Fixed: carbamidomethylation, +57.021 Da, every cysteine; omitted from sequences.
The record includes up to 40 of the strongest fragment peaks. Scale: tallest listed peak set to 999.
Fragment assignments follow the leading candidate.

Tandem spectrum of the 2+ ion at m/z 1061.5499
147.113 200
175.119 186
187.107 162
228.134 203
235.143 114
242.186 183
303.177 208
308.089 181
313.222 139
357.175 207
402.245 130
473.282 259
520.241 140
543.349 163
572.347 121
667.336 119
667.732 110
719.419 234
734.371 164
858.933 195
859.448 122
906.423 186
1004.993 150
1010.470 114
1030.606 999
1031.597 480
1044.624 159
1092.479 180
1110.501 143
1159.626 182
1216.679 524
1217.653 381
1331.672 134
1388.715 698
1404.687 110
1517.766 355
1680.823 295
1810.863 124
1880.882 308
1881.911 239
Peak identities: 175.12 (y(1)), 303.18 (y(3)), 402.25 (y(4)), 473.28 (y(5)), 572.35 (y(6)), 719.42 (y(7)), 1030.61 (y(10)), 1159.63 (y(11)), 1216.68 (y(12)), 1331.67 (y(13)), 1388.72 (y(14)), 1517.77 (y(15)), 1680.82 (y(16)), 1880.88 (y(18)), 1004.99 (y(19)(2+)), 242.19 (b(2)), 313.22 (b(3)), 734.37 (b(6)), 906.42 (b(8)), 1092.48 (b(10)), 228.13 (internal VAG)
What it could be: {"IKAEYEGDGEPTIFVAVAGR": 0.99}
Molecular formula: C95H148N24O31 | Precursor error: +5.2 ppm | Intensity explained: 63% | Bond coverage: 16 of 19 | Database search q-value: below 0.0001 | Protein's organism: Danio rerio | Observed mass: 2121.085 Da

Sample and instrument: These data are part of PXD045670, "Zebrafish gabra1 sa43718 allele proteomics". Species of origin: Danio rerio. Sample conditions: material: whole brain homogenate. Proteins were subjected to digestion with trypsin. The experiment used Q Exactive as its mass spectrometer.